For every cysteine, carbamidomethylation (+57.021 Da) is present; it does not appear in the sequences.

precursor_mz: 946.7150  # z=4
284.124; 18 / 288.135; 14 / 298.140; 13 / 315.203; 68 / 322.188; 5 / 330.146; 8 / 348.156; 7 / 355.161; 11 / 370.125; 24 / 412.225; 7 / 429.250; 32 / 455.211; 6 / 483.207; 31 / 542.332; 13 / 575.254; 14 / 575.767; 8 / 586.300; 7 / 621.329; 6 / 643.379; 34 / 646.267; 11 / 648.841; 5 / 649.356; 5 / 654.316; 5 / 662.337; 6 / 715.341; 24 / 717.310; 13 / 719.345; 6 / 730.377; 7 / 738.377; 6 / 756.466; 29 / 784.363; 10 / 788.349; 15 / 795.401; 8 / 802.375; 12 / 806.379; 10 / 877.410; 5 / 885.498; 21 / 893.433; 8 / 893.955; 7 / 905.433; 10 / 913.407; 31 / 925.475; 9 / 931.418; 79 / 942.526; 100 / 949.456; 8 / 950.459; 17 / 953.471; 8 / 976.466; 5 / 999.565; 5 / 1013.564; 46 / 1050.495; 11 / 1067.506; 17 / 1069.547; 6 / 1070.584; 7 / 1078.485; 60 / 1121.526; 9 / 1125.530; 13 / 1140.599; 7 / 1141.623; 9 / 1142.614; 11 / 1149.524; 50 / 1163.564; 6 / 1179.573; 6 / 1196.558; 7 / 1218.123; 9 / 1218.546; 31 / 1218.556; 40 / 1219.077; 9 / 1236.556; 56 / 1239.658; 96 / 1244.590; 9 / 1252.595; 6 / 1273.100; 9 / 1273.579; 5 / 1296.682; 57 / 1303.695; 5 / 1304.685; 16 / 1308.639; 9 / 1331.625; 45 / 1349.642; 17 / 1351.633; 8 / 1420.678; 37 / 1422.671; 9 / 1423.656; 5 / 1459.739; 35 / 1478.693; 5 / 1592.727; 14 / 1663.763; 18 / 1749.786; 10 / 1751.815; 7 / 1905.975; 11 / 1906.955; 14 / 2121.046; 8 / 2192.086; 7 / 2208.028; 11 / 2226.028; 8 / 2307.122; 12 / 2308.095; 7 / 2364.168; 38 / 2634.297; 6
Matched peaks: 315.20 [y3]; 429.25 [y4]; 542.33 [y5]; 643.38 [y6]; 756.47 [y7]; 885.50 [y8]; 942.53 [y9]; 1013.56 [y10]; 1142.61 [y11]; 1239.66 [y12]; 1296.68 [y13]; 648.84 [y13 2+]; 1459.74 [y14]; 730.38 [y14 2+]; 1905.98 [y18]; 2364.17 [y23]; 1218.12 [y24 2+]; 322.19 [b3]; 586.30 [b5]; 715.34 [b6]; 802.38 [b7]; 931.42 [b8]; 1078.49 [b9]; 1149.52 [b10]; 1236.56 [b11]; 1349.64 [b12]; 1420.68 [b13]; 1592.73 [b15]; 1663.76 [b16]; 2226.03 [b21]; 1244.59 [b23 2+]; 1273.10 [b24 2+]; 412.23 [y4-NH3]; 784.36 [b7-H2O]; 913.41 [b8-H2O]; 1218.55 [b11-H2O]; 1331.63 [b12-H2O]; 2208.03 [b21-H2O]; 2308.10 [b22-NH3]; 1050.50 [a9]; 1121.53 [a10]; 284.12 [internal-GPE]; 298.14 [internal-PEA]; 330.15 [internal-EFA-H2O]; 348.16 [internal-EFA]; 355.16 [internal-GPEA]
Sequence: HIATYESEFASLAGDASKPYSVYGPEAGELTLNPAK
Conf.: 0.99
Theoretical neutral mass: 3782.8316 Da | Precursor mass error: -0.2 ppm | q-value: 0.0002 | From protein: Elongation factor 1-beta (BJF96_g4821, A0A2J8CWZ0) | Position in protein: 59-94 | Taxon: Verticillium dahliae | Observed mass: 3782.831 Da

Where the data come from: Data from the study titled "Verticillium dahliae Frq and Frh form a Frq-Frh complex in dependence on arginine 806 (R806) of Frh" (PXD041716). This sample is of Verticillium dahliae JR2 origin. Sample conditions: strain: JR2; material: mycelium; medium: simulated xylem medium; time: 2 days; extract: GFP pull-down eluate. The protein sample was treated with trypsin for digestion. Spectrometer: Q Exactive HF. The software merged each recognised isotope cluster into one peak at charge 1.